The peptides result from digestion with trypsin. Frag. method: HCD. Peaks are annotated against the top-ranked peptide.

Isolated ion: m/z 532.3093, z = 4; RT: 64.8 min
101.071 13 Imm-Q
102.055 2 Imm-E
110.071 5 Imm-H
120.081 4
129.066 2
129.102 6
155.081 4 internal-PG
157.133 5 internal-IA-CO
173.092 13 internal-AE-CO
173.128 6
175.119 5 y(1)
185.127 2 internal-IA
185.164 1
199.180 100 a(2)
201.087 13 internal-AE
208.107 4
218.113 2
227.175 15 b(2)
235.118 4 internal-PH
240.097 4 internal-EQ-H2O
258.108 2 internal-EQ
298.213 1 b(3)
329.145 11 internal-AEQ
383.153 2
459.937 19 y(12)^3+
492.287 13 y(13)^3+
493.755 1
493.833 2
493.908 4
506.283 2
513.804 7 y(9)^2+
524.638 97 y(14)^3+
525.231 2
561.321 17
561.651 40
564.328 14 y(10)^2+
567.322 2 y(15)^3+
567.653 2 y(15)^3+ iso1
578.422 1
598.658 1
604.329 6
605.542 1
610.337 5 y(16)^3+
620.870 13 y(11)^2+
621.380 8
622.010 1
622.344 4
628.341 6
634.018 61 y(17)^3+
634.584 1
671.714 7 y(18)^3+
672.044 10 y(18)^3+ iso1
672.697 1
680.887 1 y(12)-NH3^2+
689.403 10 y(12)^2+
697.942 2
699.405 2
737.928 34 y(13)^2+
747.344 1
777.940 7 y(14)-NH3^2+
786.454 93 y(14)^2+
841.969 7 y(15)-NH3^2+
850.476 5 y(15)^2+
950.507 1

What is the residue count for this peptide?
The peptide is 19 residues long.

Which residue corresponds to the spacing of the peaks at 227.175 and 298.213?
A difference of 71.038 is observed; it matches alanine (A), residue mass 71.037.

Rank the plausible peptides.
LIAEQPPHLTPGIRELVSR
Certainty: 99%

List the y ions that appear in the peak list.
y1, y9, y10, y11, y12, y13, y14, y15, y16, y17 and y18.

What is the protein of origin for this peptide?
Phosphoserine phosphatase (PSPH, P78330), residues 79 to 97.